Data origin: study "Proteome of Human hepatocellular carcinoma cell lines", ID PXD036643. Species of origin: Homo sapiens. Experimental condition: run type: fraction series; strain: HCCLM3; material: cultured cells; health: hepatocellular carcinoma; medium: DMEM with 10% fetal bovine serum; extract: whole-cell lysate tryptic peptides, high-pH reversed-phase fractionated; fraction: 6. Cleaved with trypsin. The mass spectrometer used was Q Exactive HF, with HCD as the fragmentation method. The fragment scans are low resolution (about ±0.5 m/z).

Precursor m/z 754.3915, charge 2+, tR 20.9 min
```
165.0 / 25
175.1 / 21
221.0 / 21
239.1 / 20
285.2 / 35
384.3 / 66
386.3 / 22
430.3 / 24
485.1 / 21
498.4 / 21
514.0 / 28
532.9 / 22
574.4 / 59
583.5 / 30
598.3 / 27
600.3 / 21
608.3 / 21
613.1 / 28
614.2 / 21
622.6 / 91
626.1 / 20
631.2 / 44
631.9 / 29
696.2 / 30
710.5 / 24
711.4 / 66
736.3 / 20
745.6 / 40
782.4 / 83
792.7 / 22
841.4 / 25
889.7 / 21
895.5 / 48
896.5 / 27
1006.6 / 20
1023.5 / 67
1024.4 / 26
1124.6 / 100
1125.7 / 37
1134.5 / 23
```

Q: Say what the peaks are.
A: 175.1 (y1), 384.3 (b3), 430.3 (y4), 485.1 (b4), 574.4 (y6), 631.2 (y12 2+), 711.4 (y7), 745.6 (p-H2O 2+), 782.4 (y8), 895.5 (y9), 896.5 (y9 isotope), 1006.6 (y10-NH3), 1023.5 (y10), 1024.4 (y10 isotope), 1124.6 (y11), 1125.7 (y11 isotope)

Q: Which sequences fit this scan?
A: VFHTQLAHGSPTGR (prob. 99%)

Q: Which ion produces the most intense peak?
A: The peak at m/z 1124.6 is assigned to y11, which represents the last 11 residues (TQLAHGSPTGR), charge 1+.

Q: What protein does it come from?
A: PDZ domain-containing protein GIPC1 (GIPC1, O14908), residues 59 to 72.

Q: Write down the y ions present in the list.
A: y1, y4, y6, y7, y8, y9, y10, y11 and y12.